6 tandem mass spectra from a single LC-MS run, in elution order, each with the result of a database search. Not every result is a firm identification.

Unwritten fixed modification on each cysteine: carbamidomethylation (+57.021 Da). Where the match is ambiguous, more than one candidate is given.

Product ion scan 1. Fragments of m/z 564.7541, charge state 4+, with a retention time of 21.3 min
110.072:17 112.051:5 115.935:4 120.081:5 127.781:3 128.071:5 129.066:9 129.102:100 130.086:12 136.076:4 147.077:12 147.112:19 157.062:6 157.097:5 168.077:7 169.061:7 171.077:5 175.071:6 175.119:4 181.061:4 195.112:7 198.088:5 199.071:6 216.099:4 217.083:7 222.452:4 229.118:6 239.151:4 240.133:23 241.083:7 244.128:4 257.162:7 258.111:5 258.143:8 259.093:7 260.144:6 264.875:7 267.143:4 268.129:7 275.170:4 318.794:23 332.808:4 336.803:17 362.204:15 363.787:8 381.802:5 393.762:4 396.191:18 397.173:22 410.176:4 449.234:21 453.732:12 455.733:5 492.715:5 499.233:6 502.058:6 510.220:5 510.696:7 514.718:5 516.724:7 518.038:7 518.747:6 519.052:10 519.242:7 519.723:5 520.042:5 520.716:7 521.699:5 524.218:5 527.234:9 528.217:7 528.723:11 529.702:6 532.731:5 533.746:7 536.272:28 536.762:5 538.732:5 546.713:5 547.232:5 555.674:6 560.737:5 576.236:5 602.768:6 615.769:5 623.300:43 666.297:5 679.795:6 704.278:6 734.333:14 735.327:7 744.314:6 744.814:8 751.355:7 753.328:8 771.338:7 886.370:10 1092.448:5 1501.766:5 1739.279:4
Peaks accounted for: 147.11 (y1 +K) | 275.17 (y2 +Q) | 362.20 (y3 +S) | 449.23 (y4 +S) | 536.27 (y5 +S) | 623.30 (y6 +S) | 751.36 (y7 +Q) | 753.33 (b13(2+)) | 129.10 (y1-H2O) | 130.09 (y1-NH3) | 258.14 (y2-NH3) | 519.24 (y5-NH3) | 734.33 (y7-NH3) | 560.74 (y10-H2O(2+)) | 168.08 (b2-H2O) | 169.06 (b2-NH3) | 267.14 (b3-H2O) | 268.13 (b3-NH3) | 396.19 (b4-H2O) | 397.17 (b4-NH3) | 527.23 (b5-H2O) | 528.22 (b5-NH3) | 771.34 (b7-NH3) | 886.37 (b8-NH3) | 615.77 (b11-NH3(2+)) | 679.80 (b12-H2O(2+)) | 744.31 (b13-H2O(2+)) | 744.81 (b13-NH3(2+)) | 257.16 (a3)
ID: QGVEMKN[Deamidated]DKSEEEQSSSSQK (probable)
Explained intensity: 48%

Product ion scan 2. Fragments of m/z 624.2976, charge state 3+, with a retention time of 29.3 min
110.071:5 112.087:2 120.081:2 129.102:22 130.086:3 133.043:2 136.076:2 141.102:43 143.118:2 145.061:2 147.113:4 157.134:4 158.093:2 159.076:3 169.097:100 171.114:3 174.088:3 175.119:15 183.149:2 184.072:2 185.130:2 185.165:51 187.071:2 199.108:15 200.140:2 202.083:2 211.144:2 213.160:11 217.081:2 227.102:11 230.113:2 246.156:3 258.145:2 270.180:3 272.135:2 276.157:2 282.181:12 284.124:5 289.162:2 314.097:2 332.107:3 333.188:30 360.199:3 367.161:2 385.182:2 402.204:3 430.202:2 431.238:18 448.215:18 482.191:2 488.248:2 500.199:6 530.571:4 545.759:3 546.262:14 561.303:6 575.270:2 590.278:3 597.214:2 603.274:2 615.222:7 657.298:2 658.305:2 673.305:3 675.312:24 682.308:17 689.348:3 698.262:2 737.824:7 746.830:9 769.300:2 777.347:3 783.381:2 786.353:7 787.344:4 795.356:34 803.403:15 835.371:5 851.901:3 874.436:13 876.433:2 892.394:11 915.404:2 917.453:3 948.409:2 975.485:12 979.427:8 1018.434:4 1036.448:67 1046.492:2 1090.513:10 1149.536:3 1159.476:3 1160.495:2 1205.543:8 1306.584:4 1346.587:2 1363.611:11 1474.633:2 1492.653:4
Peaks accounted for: 175.12 (y1 +R) | 289.16 (y2 +N) | 360.20 (y3 +A) | 431.24 (y4 +A) | 546.26 (y5 +D) | 675.31 (y6 +E) | 803.40 (y7 +K) | 402.20 (y7(2+)) | 874.44 (y8 +A) | 975.49 (y9 +T) | 488.25 (y9(2+)) | 1090.51 (y10 +D) | 545.76 (y10(2+)) | 1205.54 (y11 +D) | 603.27 (y11(2+)) | 1306.58 (y12 +T) | 1363.61 (y13 +G) | 682.31 (y13(2+)) | 1492.65 (y14 +E) | 746.83 (y14(2+)) | 795.36 (y15(2+) +P) | 530.57 (y15(3+)) | 851.90 (y16(2+) +L) | 169.10 (b2 +PA) | 282.18 (b3 +L) | 158.09 (y1-NH3) | 272.14 (y2-NH3) | 657.30 (y6-H2O) | 1346.59 (y13-NH3) | 673.31 (y13-H2O(2+)) | 1474.63 (y14-H2O) | 737.82 (y14-H2O(2+)) | 786.35 (y15-H2O(2+)) | 590.28 (b12-NH3(2+)) | 141.10 (a2) | 157.13 (internal AL-CO) | 159.08 (internal GT) | 183.15 (internal LP-CO) | 185.13 (internal AL) | 187.07 (internal EG) | 199.11 (internal PE-CO) | 200.14 (internal AK) | 211.14 (internal LP) | 217.08 (internal TD) | 227.10 (internal PE) | 258.15 (internal KE) | 284.12 (internal PEG) | 314.10 (internal TDD-H2O) | 332.11 (internal TDD) | 500.20 (internal PEGTD) | 615.22 (internal PEGTDD) | 112.09 (immonium R-NH3)
ID: PALPEGTDDTAKEDAANR (confident)
Explained intensity: 60%
Species: Oryctolagus cuniculus

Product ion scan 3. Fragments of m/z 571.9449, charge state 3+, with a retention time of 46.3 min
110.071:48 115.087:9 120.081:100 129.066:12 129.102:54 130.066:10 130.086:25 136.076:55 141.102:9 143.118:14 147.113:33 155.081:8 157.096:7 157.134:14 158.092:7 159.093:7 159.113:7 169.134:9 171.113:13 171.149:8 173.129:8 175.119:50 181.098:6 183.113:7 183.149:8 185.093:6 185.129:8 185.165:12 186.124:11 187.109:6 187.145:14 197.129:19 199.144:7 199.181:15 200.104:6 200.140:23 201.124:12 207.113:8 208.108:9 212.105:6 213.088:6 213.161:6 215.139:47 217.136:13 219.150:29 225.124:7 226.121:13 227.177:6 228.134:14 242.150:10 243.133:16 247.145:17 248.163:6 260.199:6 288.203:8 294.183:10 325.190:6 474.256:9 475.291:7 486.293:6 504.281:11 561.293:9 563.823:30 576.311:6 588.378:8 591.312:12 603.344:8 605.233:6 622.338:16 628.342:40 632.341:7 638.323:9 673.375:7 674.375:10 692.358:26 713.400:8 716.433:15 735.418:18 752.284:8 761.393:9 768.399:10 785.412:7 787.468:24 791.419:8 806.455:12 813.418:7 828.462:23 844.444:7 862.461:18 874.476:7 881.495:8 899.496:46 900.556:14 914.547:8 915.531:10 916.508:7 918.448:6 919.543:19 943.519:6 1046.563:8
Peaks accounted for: 147.11 (y1 +K) | 504.28 (y5) | 591.31 (y6 +S) | 692.36 (y7 +T) | 791.42 (y8 +V) | 862.46 (y9 +A) | 605.23 (b5) | 752.28 (b6 +F) | 129.10 (y1-H2O) | 130.09 (y1-NH3) | 200.14 (y2-H2O) | 201.12 (y2-NH3) | 844.44 (y9-H2O) | 943.52 (y10-H2O) | 120.08 (immonium F)
ID: MDETQFVAVTSTNAAK via the M+1 peak (confident)
Explained intensity: 24%

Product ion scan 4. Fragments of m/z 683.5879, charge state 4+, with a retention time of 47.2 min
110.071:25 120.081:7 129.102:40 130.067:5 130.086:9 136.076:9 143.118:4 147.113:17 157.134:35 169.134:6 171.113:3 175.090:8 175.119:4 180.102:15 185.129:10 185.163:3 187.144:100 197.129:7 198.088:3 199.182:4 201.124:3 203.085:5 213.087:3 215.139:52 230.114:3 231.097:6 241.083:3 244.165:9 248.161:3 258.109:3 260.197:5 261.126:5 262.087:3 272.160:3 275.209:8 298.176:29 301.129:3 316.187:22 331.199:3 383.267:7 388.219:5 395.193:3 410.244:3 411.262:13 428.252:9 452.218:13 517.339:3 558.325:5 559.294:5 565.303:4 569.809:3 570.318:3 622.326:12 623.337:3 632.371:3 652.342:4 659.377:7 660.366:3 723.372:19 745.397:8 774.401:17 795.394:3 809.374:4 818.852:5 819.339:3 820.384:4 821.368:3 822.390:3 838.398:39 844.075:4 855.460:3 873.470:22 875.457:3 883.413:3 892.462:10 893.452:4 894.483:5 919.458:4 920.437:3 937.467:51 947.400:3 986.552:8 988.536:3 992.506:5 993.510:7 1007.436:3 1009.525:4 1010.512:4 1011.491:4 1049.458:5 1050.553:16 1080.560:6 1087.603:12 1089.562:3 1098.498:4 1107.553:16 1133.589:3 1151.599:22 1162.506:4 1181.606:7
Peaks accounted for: 147.11 (y1 +K) | 275.21 (y2 +K) | 517.34 (y4 +EI) | 1009.53 (y8) | 1080.56 (y9 +A) | 1181.61 (y10 +T) | 185.13 (b2 +AL) | 129.10 (y1-H2O) | 130.09 (y1-NH3) | 157.13 (a2) | 110.07 (immonium H) | 136.08 (immonium Y)
ID: ALQEN[Deamidated]GVTHAIDYHTADYVDEIKK (possible); or ALQENGVTHAIDYHTADYVDEIKK via the M+1 peak (unlikely)
The 1 Da shift has two readings: isotope or deamidation.
Species: Oryctolagus cuniculus

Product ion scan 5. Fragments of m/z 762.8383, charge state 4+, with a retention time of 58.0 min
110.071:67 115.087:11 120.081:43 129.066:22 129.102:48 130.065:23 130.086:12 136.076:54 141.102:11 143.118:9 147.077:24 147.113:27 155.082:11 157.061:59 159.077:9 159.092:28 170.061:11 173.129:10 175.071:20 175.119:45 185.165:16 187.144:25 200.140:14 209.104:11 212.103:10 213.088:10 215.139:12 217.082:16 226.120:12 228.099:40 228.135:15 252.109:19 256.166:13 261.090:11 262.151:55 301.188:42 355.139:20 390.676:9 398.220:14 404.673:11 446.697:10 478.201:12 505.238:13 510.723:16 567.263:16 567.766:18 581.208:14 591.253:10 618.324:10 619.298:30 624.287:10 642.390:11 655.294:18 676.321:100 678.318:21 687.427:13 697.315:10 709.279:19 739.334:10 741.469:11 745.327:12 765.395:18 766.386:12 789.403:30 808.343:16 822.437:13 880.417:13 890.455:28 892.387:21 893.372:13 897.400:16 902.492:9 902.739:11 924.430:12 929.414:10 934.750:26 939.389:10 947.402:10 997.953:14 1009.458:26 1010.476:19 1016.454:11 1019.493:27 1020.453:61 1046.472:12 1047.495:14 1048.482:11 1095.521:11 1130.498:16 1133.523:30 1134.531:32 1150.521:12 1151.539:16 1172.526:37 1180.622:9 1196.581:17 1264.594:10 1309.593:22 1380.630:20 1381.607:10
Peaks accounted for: 175.12 (y1 +R) | 262.15 (y2 +S) | 505.24 (y4 +QD) | 618.32 (y5 +L) | 765.40 (y6 +F) | 880.42 (y7 +D) | 1009.46 (y8 +E) | 1172.53 (y9 +Y) | 1309.59 (y10 +H) | 655.29 (y10(2+)) | 1380.63 (y11 +A) | 997.95 (y16(2+)) | 1047.50 (y17(2+) +V) | 934.75 (y23(3+)) | 175.07 (b2 +SS) | 929.41 (b24(3+)) | 157.06 (b2-H2O) | 228.10 (b3-H2O) | 147.08 (a2) | 1016.45 (prec(3+)) | 226.12 (internal APG) | 709.28 (internal PGECHQ) | 110.07 (immonium H) | 120.08 (immonium F) | 136.08 (immonium Y)
ID: SSAPGECHQVMQNLQAHYEDFLQDSR via the M+1 peak (likely); or SSAPGECHQ[Deamidated]VMQNLQAHYEDFLQDSR (unlikely)
The 1 Da shift has two readings: isotope or deamidation.
Species: Oryctolagus cuniculus

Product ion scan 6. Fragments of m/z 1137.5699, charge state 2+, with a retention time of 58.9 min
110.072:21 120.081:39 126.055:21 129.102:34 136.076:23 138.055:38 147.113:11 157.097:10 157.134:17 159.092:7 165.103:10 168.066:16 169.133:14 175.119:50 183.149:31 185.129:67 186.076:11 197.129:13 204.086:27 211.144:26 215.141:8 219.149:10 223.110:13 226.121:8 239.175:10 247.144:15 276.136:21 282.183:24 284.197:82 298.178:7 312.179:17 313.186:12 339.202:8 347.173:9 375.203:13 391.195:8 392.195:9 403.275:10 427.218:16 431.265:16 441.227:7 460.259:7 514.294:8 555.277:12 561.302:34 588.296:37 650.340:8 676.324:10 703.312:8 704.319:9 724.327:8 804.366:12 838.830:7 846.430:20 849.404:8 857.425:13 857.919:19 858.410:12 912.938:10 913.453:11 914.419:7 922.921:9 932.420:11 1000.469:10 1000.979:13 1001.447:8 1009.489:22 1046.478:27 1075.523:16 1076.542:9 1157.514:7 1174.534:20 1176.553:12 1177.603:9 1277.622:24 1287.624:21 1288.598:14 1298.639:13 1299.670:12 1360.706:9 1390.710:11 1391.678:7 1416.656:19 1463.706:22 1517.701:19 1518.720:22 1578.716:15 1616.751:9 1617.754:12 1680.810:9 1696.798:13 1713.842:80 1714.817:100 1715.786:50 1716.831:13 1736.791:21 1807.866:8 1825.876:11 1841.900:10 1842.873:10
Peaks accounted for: 175.12 (y1 +R) | 312.18 (y2 +H) | 441.23 (y3 +E) | 588.30 (y4 +F) | 703.31 (y5 +D) | 804.37 (y6 +T) | 932.42 (y7 +Q) | 1046.48 (y8 +N) | 1174.53 (y9 +Q) | 1287.62 (y10 +L) | 1416.66 (y11 +E) | 1517.70 (y12 +T) | 1616.75 (y13 +V) | 1713.84 (y14 +P) | 857.43 (y14(2+)) | 1841.90 (y15 +Q) | 185.13 (b2 +AL) | 284.20 (b3 +V) | 431.27 (b4 +F) | 914.42 (y7-H2O) | 1157.51 (y9-NH3) | 1696.80 (y14-NH3) | 912.94 (y15-NH3(2+)) | 157.13 (a2) | 298.18 (internal PVT) | 375.20 (internal VFQ) | 427.22 (internal PVTE) | 110.07 (immonium H) | 120.08 (immonium F) | 704.32 (y5+i) | 857.92 (y14(2+)+i) | 1617.75 (y13+i)
ID: ALVFQPVTELQNQTDFEHR via the M+2 peak (probable); or ALVFQ[Deamidated]PVTELQNQTDFEHR via the M+1 peak (unlikely)
The 1 Da shift has two readings: isotope or deamidation.
Explained intensity: 40%
Species: Oryctolagus cuniculus

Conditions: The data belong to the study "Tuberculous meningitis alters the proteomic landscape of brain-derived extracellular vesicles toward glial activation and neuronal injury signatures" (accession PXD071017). In terms of species, the sample is from Oryctolagus cuniculus. Experimental condition: material: brain-derived extracellular vesicles. The peptides come from proteins digested with trypsin. The mass spectrometer was Orbitrap Exploris 240.